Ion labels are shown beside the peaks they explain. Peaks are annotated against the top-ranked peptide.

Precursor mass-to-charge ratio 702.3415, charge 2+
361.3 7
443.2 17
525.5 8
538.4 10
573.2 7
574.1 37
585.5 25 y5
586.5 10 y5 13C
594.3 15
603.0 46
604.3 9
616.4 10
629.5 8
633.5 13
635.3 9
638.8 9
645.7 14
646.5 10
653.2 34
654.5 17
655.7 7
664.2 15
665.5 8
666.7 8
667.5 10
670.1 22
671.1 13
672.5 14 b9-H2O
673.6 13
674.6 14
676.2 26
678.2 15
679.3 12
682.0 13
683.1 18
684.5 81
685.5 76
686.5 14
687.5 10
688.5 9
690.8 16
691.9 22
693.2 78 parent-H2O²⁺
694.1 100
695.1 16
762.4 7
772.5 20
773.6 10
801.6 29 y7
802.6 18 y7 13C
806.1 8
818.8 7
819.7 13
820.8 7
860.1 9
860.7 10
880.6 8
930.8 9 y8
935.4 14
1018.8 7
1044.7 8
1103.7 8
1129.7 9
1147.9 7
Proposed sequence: GGGAGSSESEPLVTR (prob. 90%)
Modifications: none; Elemental formula: C56H94N18O24; Theoretical neutral mass: 1402.6688 Da; Intensity explained: 16%; Protein: Uncharacterized protein (SELMODRAFT_172313, D8RKX0); Species: Selaginella moellendorffii; Order not shown by the fragments: G1-S7, S9-E10, P11-R15

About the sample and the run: The sample originates from Selaginella moellendorffii. The sample: run type: fraction series; material: green tissue; extract: native protein extract, size exclusion chromatography; fraction: SEC fraction 06. Digestion enzyme: trypsin. For these measurements the instrument was Orbitrap Fusion Lumos. Fragment m/z values are accurate only to about 0.5.